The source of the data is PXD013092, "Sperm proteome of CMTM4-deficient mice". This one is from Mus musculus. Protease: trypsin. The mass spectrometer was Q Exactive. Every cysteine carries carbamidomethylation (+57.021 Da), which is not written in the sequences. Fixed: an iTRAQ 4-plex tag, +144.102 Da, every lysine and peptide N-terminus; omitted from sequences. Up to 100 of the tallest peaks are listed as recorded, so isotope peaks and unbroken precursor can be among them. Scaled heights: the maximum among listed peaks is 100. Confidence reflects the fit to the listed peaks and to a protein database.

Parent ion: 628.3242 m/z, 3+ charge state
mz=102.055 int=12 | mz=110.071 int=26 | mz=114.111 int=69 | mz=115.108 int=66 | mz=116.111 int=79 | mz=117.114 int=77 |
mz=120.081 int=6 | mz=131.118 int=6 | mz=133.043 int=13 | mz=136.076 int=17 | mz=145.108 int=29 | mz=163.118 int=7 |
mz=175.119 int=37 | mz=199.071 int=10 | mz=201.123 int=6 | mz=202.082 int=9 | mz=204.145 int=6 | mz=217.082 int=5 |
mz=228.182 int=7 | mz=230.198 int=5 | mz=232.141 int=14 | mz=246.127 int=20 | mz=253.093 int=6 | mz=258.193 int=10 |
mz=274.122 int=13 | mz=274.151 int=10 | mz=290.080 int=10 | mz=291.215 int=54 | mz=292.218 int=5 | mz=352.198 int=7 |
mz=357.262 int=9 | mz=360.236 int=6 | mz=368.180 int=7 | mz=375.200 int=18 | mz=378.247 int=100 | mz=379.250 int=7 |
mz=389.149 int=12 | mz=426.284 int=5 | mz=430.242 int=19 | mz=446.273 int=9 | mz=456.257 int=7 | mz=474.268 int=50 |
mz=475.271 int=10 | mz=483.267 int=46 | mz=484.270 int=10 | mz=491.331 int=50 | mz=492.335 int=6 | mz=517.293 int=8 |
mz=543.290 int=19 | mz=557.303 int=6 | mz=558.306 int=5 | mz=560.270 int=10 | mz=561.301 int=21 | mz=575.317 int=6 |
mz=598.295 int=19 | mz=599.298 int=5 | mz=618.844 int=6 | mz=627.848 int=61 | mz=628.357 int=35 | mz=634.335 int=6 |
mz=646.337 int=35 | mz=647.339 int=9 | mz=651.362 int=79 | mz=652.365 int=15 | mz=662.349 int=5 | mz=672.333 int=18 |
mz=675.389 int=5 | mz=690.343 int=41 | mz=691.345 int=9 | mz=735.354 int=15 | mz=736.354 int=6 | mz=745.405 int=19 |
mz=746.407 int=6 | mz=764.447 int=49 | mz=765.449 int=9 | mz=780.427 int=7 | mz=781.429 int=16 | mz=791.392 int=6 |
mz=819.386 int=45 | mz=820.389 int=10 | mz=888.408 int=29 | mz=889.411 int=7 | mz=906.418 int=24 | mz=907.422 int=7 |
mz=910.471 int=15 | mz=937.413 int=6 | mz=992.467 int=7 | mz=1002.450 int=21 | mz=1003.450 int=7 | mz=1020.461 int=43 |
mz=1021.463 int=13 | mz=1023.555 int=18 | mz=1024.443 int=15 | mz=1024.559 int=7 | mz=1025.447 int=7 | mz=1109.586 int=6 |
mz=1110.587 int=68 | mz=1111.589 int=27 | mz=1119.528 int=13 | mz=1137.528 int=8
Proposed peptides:
#1 ETVSEESNVLCLSK (very strong, 99%)
PTMs: only the fixed ones
Calculated monoisotopic mass: 1881.9597 Da
Precursor error: -4.8 ppm
Share of listed intensity explained: 63%
Backbone bonds with an ion: 13 of 13
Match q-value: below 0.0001
From protein: Elongation factor 2 (Eef2, P58252)
Location: 581-594
Taxon: Mus musculus
Residues whose order the peaks leave open: none
What each peak is:
m/z 102.055: immonium E
m/z 114.111: tag reporter
m/z 115.108: tag reporter
m/z 116.111: tag reporter
m/z 117.114: tag reporter
m/z 133.043: immonium C(cam)
m/z 145.108: tag ion
m/z 199.071: internal SE-H2O
m/z 201.123: internal TV
m/z 202.082: internal SN
m/z 217.082: internal SE
m/z 246.127: internal LC-CO
m/z 274.122: internal LC
m/z 274.151: b1
m/z 291.215: y1
m/z 292.218: y1 13C
m/z 360.236: y2-H2O
m/z 375.200: b2
m/z 378.247: y2
m/z 379.250: y2 13C
m/z 446.273: a3
m/z 456.257: b3-H2O
m/z 474.268: b3
m/z 475.271: b3 13C
m/z 491.331: y3
m/z 492.335: y3 13C
m/z 543.290: b4-H2O
m/z 561.301: b4
m/z 634.335: y4-NH3
m/z 651.362: y4
m/z 652.365: y4 13C
m/z 662.349: a5
m/z 672.333: b5-H2O
m/z 690.343: b5
m/z 691.345: b5 13C
m/z 764.447: y5
m/z 765.449: y5 13C
m/z 791.392: a6
m/z 819.386: b6
m/z 820.389: b6 13C
m/z 888.408: b7-H2O
m/z 889.411: b7-H2O 13C
m/z 906.418: b7
m/z 907.422: b7 13C
m/z 992.467: a8
m/z 1002.450: b8-H2O
m/z 1003.450: b8-H2O 13C
m/z 1020.461: b8
m/z 1021.463: b8 13C
m/z 1119.528: b9